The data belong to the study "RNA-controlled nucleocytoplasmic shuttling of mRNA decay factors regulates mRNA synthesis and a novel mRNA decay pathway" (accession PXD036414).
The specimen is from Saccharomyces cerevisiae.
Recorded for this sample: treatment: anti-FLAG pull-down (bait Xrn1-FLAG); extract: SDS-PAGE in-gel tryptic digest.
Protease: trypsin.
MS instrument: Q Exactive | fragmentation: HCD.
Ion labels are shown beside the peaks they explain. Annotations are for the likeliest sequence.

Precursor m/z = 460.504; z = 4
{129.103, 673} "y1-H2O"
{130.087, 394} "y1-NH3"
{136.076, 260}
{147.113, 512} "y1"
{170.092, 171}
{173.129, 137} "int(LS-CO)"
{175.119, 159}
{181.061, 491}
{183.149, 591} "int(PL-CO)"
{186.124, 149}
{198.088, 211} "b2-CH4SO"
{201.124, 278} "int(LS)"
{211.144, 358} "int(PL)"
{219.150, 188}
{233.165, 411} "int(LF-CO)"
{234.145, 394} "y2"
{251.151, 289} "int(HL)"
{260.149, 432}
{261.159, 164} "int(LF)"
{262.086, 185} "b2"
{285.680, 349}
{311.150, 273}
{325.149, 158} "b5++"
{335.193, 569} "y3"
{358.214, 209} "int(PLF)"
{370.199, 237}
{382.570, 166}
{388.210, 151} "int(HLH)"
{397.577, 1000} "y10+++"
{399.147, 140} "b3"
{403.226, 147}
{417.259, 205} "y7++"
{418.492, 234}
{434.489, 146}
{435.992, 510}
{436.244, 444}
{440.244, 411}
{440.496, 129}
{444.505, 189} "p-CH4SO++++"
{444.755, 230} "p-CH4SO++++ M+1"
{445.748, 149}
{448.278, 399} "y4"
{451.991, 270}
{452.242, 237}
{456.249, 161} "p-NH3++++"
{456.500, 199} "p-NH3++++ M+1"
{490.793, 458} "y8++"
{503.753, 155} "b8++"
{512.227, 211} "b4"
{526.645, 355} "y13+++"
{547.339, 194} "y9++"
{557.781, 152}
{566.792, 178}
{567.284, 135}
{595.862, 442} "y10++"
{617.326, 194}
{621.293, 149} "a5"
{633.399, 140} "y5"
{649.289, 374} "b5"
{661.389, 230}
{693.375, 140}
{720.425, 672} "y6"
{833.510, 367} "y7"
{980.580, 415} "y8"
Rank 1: NM[+15.9949]HLHPLFLSK[+57.0215]ITSK
How sure: 90%
Mods: oxidation on M2 and carbamidomethylation on K11
Chemical formula: C83H135N23O22S
Calculated mass: 1837.9873 Da
Intensity explained: 65%
Bond coverage: 13 of 14
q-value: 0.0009
Protein: 5'-3' exoribonuclease 1 (XRN1, P22147)
Observed mass: 1837.987 Da
Residues whose order the peaks leave open: N1-M2